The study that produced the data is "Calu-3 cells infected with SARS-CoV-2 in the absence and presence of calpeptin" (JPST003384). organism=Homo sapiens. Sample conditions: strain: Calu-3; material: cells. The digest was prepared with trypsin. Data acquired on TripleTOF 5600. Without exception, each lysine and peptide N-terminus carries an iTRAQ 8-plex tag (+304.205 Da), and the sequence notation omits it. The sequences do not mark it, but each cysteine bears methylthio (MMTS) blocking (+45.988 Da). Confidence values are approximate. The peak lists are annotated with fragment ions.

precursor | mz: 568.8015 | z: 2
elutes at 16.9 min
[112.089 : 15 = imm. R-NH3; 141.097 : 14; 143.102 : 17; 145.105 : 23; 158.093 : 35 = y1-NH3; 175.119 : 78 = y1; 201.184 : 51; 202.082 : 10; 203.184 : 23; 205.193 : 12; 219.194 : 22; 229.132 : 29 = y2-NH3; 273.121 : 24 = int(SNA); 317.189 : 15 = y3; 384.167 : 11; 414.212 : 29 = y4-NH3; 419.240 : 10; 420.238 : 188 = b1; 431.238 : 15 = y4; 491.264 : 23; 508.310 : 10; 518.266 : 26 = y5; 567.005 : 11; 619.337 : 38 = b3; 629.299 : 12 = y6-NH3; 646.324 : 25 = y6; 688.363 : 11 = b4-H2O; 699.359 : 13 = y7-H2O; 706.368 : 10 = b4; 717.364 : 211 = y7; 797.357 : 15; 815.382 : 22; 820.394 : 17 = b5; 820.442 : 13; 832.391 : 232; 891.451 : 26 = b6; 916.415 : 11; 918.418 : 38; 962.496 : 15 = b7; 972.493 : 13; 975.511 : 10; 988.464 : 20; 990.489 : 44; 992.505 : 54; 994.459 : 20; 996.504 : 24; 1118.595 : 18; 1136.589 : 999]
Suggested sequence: DAQSNAAR
Match confidence: 99%
Mods: only the fixed ones
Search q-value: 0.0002
Source protein: ATP-dependent RNA helicase A (DHX9, Q08211)
Neutral mass: 1135.588 Da
Order taken from the database: none